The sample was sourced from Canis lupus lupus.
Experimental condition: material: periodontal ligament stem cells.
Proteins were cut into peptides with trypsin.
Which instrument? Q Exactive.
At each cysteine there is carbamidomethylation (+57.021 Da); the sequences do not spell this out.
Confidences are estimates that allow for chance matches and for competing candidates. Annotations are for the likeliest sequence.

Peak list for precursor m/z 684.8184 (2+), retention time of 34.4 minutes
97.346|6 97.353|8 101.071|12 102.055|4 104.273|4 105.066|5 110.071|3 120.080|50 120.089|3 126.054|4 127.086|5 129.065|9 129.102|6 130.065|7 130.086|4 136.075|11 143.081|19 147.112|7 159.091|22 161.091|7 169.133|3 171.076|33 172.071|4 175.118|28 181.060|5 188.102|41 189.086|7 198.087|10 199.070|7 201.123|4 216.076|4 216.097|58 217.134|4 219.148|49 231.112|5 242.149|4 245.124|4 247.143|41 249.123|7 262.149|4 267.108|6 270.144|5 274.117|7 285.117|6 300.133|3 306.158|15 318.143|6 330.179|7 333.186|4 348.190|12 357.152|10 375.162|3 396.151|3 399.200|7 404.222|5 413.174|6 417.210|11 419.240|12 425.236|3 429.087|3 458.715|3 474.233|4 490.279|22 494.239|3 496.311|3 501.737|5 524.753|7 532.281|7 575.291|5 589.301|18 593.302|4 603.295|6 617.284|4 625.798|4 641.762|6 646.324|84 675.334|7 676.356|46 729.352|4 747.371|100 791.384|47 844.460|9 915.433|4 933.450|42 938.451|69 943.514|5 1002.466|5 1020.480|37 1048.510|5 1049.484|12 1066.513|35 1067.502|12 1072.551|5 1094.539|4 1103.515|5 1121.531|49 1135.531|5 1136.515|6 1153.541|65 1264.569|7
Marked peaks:
  175.118 y1 +R
  306.158 y2 +M
  419.240 y3 +L
  490.279 y4 +A
  676.356 y5 +W
  791.384 y6 +D
  938.451 y7 +F
  1066.513 y8 +Q
  1153.541 y9 +S
  216.097 b2 +NT
  1049.484 y8-17
  524.753 y8-18^2
  1135.531 y9-18
  1136.515 y9-17
  198.087 b2-18
  199.070 b2-17
  285.117 b3-18
  413.174 b4-18
  188.102 a2
  161.091 internal-TS-28
  171.076 internal-TS-18
  189.086 internal-TS
  101.071 imm. Q
  120.080 imm. F
  159.091 imm. W
First choice: NTSQFDWALMR
Conf.: fairly high
Mods: none; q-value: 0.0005; Protein: Leucine-rich PPR motif-containing protein, mitochondrial (LRPPRC, A0A8C0NJH3); Residues: 79-89; Taxon: Canis lupus; Residues the ladder does not order: N1-T2
Likely also present: VFTSWTGGGAAASR, charge 2, m/z 684.34; its peaks: b2 247.143, y2 262.149, y3 333.186, b3 348.190, y4 404.222, y6 532.281, y7 589.301, y8 646.324, y9 747.371, y10 933.450, y11 1020.480, y12 1121.531